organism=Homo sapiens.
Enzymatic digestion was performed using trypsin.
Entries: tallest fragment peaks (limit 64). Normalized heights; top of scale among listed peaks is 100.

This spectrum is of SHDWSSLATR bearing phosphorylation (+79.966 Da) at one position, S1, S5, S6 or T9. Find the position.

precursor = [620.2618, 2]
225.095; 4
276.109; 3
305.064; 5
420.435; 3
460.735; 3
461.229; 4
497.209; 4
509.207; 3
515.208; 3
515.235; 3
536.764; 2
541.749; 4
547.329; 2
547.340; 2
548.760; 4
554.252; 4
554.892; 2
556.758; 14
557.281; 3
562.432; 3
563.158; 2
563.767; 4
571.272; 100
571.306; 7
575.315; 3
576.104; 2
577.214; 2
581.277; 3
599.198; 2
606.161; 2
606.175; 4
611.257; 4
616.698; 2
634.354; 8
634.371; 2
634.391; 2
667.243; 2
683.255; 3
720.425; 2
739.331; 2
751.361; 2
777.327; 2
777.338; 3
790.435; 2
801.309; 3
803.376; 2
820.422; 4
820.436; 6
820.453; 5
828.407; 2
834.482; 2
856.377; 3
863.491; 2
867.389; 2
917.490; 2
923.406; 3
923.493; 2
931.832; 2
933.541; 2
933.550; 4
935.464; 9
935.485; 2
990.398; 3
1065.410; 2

Site assignment: S1 (S(+79.97)HDWSSLATR). Looking at y6 at 634.354, y7 at 820.436 and y8 at 935.464, the match is with S1, not with S5. With the modification on S1 there is a fit to y6 at 634.354, y7 at 820.436 and y8 at 935.464; with it on S6 there is not. S1, not T9, is consistent with y6 at 634.354, y7 at 820.436 and y8 at 935.464.

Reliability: very strong, 99%
Peak identities: 547.33 -> y5, 634.35 -> y6, 820.44 -> y7, 935.46 -> y8, 536.76 -> y9++, 305.06 -> b2, 606.18 -> b4, 1065.41 -> b9, 571.27 -> p-H3PO4++, 611.26 -> p-H2O++